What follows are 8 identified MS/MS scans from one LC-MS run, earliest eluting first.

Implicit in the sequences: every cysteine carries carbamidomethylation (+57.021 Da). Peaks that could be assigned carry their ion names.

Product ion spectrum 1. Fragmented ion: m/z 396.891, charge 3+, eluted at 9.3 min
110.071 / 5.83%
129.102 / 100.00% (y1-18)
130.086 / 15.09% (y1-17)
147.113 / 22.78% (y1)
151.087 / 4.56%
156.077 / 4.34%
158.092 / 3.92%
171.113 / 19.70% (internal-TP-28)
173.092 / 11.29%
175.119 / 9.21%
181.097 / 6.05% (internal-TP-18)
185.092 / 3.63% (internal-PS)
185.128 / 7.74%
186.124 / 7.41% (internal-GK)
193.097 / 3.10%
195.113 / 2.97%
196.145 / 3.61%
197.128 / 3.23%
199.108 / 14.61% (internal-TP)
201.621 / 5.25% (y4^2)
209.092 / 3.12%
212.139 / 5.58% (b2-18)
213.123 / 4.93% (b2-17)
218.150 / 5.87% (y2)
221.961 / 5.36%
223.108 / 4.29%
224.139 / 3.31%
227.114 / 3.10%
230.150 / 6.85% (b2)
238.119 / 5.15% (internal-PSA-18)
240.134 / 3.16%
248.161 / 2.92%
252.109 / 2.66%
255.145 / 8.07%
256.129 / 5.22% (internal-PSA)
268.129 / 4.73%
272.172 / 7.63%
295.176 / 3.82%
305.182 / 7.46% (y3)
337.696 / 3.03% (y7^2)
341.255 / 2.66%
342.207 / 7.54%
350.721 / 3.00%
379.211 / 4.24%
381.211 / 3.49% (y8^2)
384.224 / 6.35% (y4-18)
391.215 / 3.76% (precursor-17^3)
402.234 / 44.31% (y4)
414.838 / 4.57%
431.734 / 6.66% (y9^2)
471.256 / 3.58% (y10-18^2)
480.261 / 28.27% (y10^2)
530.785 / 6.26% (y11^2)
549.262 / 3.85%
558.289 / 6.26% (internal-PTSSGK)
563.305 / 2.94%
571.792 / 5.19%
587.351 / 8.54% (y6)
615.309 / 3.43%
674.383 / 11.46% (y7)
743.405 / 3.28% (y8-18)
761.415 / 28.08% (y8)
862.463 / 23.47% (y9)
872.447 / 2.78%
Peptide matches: {"KTPTSSGKPSAK": "very strong"}
Modified residues: none; Bond coverage: 10 of 11; Organism: Homo sapiens; Order taken from the database: G7-K8

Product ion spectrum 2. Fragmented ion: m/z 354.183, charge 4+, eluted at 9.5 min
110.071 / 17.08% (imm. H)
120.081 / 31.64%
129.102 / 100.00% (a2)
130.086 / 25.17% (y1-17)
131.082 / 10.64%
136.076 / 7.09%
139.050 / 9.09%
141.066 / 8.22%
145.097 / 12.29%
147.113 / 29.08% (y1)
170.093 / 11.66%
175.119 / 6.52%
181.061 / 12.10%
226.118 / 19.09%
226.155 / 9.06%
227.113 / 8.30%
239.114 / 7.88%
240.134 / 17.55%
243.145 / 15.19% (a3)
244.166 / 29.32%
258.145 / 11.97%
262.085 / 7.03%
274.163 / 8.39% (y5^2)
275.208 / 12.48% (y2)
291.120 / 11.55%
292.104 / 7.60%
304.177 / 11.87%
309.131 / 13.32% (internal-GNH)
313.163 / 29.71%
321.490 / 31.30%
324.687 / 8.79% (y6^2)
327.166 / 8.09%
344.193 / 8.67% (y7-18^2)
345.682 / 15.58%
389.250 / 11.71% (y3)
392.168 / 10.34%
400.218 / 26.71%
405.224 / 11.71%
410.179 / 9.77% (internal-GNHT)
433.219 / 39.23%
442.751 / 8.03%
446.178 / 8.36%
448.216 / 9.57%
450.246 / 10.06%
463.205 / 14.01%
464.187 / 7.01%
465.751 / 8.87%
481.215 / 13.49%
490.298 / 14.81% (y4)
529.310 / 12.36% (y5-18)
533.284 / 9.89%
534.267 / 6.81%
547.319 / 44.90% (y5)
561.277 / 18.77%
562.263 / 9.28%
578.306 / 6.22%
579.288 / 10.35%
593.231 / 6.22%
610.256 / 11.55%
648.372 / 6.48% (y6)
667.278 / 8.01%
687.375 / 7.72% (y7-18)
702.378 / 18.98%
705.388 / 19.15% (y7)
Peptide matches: {"VGNHTAEGTGTNKK": "very strong"}
Modified residues: none; Bond coverage: 7 of 13; Organism: Homo sapiens; Order taken from the database: V1-E7

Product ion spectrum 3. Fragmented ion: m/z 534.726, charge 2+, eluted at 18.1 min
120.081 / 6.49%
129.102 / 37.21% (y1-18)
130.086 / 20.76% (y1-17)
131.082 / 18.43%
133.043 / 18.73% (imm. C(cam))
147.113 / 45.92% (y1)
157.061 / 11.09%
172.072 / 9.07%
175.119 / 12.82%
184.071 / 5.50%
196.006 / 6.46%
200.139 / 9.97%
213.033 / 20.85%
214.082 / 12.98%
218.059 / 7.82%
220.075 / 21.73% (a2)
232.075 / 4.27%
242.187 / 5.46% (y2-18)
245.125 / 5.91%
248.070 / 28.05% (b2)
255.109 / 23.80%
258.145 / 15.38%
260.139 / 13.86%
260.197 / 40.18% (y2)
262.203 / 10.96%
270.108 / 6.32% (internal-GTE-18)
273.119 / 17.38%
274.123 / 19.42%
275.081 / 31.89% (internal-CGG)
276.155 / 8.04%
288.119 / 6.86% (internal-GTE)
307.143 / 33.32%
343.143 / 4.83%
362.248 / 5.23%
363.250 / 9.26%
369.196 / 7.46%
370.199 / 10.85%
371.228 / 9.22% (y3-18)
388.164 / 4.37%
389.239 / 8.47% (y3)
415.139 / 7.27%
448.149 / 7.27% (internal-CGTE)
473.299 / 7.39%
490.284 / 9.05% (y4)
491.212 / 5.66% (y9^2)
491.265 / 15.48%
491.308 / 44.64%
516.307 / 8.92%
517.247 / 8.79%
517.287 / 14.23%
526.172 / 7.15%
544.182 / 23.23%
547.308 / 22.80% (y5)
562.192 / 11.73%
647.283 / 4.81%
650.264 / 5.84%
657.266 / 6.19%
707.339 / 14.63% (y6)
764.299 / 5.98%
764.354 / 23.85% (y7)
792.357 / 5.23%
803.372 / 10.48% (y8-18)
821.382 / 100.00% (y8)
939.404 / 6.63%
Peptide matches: {"SCGGCGTEIK": "very strong"}
Modified residues: only the fixed ones; Bond coverage: 9 of 9; Organism: Homo sapiens; Order taken from the database: none

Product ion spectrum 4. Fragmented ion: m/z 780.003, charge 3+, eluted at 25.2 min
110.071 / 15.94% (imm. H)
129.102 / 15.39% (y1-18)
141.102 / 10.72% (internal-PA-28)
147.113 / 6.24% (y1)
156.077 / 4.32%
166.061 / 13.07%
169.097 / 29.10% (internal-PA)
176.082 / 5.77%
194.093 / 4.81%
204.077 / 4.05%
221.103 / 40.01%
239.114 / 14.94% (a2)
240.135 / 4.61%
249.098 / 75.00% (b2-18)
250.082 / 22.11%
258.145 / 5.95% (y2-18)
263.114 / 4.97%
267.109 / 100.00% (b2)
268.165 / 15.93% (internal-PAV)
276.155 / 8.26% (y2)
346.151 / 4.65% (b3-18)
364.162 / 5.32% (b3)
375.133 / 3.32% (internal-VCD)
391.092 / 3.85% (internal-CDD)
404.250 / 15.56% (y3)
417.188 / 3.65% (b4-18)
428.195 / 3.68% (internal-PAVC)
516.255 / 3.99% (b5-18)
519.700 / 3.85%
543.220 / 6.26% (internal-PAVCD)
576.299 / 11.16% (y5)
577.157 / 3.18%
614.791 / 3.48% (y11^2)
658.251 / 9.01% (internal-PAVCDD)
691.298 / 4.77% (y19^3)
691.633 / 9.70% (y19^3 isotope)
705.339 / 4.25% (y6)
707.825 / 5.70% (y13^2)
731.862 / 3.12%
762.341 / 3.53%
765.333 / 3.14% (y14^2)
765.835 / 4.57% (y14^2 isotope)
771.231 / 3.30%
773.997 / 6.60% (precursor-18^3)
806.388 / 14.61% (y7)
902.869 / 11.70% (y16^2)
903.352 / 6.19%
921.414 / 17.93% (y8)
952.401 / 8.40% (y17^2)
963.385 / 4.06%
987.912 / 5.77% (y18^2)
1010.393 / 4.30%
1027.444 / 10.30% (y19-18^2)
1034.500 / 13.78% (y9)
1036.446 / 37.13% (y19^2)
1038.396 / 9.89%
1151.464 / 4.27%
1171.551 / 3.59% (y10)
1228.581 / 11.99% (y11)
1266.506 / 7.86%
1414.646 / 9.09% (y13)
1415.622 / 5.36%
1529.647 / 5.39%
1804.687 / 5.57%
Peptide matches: {"EHPAVCDDGEGHIDTEGDKEK": "very strong"}
Modified residues: only the fixed ones; Bond coverage: 16 of 20; Organism: Homo sapiens; Order taken from the database: E1-H2, C6-D7, G9-E10, G17-D18

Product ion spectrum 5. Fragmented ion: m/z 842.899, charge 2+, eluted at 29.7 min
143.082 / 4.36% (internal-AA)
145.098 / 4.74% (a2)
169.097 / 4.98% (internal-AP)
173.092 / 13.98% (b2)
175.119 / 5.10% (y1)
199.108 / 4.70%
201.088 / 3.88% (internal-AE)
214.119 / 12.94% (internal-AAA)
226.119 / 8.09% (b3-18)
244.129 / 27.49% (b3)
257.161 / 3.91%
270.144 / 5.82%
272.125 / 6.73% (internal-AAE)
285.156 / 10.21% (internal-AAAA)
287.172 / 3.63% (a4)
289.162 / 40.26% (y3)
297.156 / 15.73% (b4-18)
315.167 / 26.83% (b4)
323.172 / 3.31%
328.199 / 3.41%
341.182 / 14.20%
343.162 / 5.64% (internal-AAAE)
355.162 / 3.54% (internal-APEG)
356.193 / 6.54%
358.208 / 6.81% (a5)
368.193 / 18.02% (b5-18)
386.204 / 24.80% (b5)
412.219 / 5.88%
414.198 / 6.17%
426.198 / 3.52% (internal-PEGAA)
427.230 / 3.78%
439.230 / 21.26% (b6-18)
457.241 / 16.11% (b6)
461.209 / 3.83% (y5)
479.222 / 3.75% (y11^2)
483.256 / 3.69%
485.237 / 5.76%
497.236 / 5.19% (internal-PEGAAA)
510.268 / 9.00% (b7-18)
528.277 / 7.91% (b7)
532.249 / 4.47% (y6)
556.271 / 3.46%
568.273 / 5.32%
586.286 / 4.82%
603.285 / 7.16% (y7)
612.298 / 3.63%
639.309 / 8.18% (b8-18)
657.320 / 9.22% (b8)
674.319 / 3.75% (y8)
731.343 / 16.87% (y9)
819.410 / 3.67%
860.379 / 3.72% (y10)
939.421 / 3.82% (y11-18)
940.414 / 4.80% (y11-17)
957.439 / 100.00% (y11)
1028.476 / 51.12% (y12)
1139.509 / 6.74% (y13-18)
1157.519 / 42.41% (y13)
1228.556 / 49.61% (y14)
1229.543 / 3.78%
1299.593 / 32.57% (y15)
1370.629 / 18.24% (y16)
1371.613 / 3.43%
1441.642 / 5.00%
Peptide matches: {"TAAAAAAEAPEGAAAGDGGR": "very strong"}
Modified residues: none; Bond coverage: 16 of 19; Organism: Homo sapiens; Order taken from the database: T1-A2, G16-D17

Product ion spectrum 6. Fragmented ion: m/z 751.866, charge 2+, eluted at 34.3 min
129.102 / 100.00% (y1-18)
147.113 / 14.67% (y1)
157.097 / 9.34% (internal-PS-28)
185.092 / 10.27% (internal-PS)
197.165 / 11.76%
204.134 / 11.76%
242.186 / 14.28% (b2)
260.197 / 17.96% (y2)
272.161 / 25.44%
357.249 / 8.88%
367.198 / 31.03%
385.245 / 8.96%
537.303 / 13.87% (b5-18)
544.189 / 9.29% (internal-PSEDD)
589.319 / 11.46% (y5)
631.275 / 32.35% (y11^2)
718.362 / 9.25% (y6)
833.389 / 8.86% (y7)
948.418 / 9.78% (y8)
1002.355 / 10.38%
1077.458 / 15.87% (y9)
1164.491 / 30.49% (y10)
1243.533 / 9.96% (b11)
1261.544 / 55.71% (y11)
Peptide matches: {"KLPSEDDEAEELK": "very strong"}
Modified residues: none; Bond coverage: 9 of 12; Organism: Homo sapiens; Order taken from the database: K1-L2, A9-E11

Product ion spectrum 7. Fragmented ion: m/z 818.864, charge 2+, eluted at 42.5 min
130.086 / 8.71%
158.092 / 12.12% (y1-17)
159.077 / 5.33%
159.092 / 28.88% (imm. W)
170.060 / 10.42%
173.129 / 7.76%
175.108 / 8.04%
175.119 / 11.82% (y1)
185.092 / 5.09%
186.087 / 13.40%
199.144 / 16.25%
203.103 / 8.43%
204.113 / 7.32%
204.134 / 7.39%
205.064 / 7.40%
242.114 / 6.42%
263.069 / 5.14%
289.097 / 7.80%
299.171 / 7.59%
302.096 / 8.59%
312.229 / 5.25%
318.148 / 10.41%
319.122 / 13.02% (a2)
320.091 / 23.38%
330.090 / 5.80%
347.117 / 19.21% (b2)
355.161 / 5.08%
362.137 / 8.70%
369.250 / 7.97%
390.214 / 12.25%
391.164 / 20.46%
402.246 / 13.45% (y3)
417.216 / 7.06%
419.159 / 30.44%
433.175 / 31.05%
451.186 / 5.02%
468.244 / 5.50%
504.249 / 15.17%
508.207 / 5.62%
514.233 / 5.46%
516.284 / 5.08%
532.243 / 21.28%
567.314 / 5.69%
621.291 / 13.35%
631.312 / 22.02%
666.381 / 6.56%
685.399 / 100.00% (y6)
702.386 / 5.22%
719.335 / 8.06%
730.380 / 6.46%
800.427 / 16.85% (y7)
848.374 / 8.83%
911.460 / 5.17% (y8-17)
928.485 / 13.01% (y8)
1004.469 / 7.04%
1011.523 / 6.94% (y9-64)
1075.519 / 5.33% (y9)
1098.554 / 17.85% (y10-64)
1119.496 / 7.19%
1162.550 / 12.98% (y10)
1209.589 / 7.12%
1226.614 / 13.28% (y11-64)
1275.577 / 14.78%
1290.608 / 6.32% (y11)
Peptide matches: {"WCQSM[Oxidation]QDPSVNLR": "very strong"}
Modified residues: oxidation on M5; Bond coverage: 8 of 12; Organism: Homo sapiens; Order taken from the database: W1-C2, P8-V10, N11-L12

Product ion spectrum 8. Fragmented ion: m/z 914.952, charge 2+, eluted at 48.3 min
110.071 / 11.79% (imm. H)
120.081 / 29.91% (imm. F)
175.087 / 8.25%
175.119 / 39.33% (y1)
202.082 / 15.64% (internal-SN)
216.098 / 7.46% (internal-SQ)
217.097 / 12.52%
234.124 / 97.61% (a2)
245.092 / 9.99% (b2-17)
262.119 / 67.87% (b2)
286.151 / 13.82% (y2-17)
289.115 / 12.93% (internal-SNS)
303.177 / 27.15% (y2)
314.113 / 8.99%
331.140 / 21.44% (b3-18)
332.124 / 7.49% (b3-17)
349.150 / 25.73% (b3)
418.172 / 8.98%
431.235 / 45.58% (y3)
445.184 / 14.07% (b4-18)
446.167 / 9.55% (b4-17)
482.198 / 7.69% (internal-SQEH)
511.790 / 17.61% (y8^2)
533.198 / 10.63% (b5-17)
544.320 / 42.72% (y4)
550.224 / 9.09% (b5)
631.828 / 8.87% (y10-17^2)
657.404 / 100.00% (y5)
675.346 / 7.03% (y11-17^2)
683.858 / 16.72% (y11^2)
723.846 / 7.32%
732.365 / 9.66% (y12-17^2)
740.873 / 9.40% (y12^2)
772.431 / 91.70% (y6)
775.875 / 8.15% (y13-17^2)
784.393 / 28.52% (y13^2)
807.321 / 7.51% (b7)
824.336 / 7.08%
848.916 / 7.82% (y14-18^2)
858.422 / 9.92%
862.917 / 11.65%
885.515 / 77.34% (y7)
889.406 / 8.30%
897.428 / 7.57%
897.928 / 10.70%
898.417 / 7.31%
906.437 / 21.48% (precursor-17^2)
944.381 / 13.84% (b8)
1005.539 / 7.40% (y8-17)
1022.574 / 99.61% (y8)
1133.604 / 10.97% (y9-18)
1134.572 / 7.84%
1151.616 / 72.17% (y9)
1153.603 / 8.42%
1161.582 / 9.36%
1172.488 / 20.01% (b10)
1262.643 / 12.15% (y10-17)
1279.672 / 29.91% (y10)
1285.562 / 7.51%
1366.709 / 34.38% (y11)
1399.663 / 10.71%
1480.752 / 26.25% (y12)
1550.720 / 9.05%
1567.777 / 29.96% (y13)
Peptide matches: {"NFSNSQEHLDLLQQR": "very strong"}
Modified residues: none; Bond coverage: 13 of 14; Organism: Homo sapiens; Order taken from the database: N1-F2

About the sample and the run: Organism of origin: Homo sapiens. Recorded for this sample: clinical group: histologically normal; time: adult; material: retina; extract: basic reversed-phase peptide fractionation; method: basic reversed-phase fractionation, LTQ Orbitrap Elite; fraction: 10. Proteolytic enzyme: trypsin. The fragmentation method was HCD.